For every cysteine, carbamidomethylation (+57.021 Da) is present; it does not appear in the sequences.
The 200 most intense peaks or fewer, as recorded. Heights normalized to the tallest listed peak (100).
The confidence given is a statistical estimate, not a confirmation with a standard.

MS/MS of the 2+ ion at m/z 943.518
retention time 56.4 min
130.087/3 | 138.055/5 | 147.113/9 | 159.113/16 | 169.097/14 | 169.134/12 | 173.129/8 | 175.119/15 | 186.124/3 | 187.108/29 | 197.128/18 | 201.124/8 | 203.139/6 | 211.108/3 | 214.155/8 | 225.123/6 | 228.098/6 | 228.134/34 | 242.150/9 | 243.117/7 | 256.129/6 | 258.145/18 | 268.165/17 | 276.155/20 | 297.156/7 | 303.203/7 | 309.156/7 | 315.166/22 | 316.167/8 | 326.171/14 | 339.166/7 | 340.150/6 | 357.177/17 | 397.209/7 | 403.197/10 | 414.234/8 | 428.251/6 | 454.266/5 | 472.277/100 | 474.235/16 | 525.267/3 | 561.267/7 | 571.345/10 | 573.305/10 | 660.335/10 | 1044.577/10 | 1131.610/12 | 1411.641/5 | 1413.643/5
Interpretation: VSVQLDISPAFSAVPVEK [0.90]
Monoisotopic mass: 1885.0197 Da
Share of listed intensity explained: 82%
Cleavages seen: 8 of 17
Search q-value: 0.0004
Protein: Pregnancy zone protein (LOC100061763, F6REX3)
Annotation:
- 147.11: y1 +K
- 276.16: y2 +E
- 472.28: y4 +PV
- 571.35: y5 +V
- 1044.58: y10
- 1131.61: y11 +S
- 187.11: b2 +VS
- 414.23: b4 +VQ
- 130.09: y1-17
- 258.15: y2-18
- 454.27: y4-18
- 169.10: b2-18
- 268.17: b3-18
- 397.21: b4-17
- 159.11: a2
- 169.13: VP-28 internal
- 173.13: IS-28 internal
- 197.13: VP internal
- 201.12: IS internal
- 214.16: QL-28 internal
- 228.13: VQ internal
- 242.15: QL internal
- 256.13: SPA internal
- 297.16: SVQ-18 internal
- 315.17: SVQ internal
- 316.17: PAF internal
- 326.17: PVE internal
- 357.18: QLD internal
- 403.20: SPAF internal
- 428.25: SVQL internal
- 474.24: PAFSA internal
- 573.31: PAFSAV internal

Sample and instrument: organism=Equus caballus. Synovial fluid treated with hyaluronidase, low-abundance proteins enriched with ProteoMiner beads, on-bead trypsin digestion with RapiGest; nano-LC C18 2 h gradient, Q Exactive HF positive DDA top12 HCD; Progenesis QI label-free quantification. Conditions of this sample: material: synovial fluid; health: osteoarthritis; extract: ProteoMiner low-abundance protein enrichment, on-bead tryptic digest. Enzyme used for proteolysis: trypsin.